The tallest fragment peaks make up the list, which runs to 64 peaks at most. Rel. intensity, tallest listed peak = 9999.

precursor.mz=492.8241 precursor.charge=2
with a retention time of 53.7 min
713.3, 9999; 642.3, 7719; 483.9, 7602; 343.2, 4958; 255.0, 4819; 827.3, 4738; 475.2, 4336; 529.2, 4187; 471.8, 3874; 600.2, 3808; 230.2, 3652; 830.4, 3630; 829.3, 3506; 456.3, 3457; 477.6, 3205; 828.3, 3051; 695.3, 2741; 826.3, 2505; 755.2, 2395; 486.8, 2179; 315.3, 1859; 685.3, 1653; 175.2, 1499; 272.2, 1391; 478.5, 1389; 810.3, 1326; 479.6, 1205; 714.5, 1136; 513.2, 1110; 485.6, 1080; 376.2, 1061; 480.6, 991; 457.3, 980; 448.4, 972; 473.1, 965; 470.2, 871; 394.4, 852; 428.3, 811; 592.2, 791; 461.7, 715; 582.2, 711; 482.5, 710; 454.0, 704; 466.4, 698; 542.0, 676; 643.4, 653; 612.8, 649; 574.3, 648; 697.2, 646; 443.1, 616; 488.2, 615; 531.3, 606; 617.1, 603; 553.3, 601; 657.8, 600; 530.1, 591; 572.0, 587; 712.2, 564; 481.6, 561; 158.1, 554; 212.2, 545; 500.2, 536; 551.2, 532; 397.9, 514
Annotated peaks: 175.2: y1, 272.2: y2, 529.2: y5, 642.3: y6, 343.2: b1, 456.3: b2, 513.2: b3, 600.2: b4, 713.3: b5, 810.3: b6, 158.1: y1-NH3, 582.2: b4-H2O, 695.3: b5-H2O, 315.3: a1, 428.3: a2, 483.9: precursor-H2O^2, 457.3: b2 iso1, 530.1: y5 iso1, 643.4: y6 iso1, 714.5: b5 iso1
Proposed sequence: (tmt)-LLGSLPR - 50%; alternatively (tmt)-LLGSIPR - 50%
Mass alone cannot separate the I and L versions.

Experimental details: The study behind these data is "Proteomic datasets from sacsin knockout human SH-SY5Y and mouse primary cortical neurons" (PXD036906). The sample was taken from Mus musculus. Enzyme: trypsin. Fragmentation was carried out by CID. Fragment m/z values are accurate only to about 0.5.